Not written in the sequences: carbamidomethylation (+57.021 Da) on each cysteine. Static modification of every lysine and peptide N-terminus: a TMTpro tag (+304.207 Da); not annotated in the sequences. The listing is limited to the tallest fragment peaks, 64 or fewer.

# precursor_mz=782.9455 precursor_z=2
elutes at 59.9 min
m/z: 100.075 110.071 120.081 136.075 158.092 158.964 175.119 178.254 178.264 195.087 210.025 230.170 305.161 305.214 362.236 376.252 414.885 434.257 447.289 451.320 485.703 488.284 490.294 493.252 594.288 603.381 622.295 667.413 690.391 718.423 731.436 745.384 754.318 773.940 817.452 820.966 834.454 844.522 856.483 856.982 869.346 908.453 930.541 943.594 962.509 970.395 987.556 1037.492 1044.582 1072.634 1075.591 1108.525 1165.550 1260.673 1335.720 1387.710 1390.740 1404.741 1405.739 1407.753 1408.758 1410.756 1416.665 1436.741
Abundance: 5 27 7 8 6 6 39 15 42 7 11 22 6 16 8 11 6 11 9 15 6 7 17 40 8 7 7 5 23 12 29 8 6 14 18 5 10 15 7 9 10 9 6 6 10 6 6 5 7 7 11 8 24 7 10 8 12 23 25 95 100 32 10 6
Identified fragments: 175.12 (y1 +R) | 493.25 (y4 +GNF) | 622.30 (y5 +E) | 834.45 (y7 +LV) | 962.51 (y8 +Q) | 1075.59 (y9 +L) | 362.24 (b1 +G) | 490.29 (b2 +Q) | 603.38 (b3 +L) | 731.44 (b4 +Q) | 844.52 (b5 +L) | 943.59 (b6 +V) | 1072.63 (b7 +E) | 158.09 (y1-17) | 305.16 (y2-17) | 773.94 (p-18(2+)) | 120.08 (immonium F) | 305.21 (tag ion)
Putative peptide: GQLQLVEGNFR (very strong)
Chemical formula: C63[13C]7H114N18[15N]2O20
Monoisotopic mass: 1563.8694 Da
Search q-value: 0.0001
Precursor neutral mass: 1563.876 Da

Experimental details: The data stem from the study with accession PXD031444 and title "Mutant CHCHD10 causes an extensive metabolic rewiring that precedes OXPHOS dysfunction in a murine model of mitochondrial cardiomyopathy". Source organism: Mus musculus. The proteins were cleaved with trypsin. Spectra from Orbitrap Fusion Lumos, fragmentation method HCD.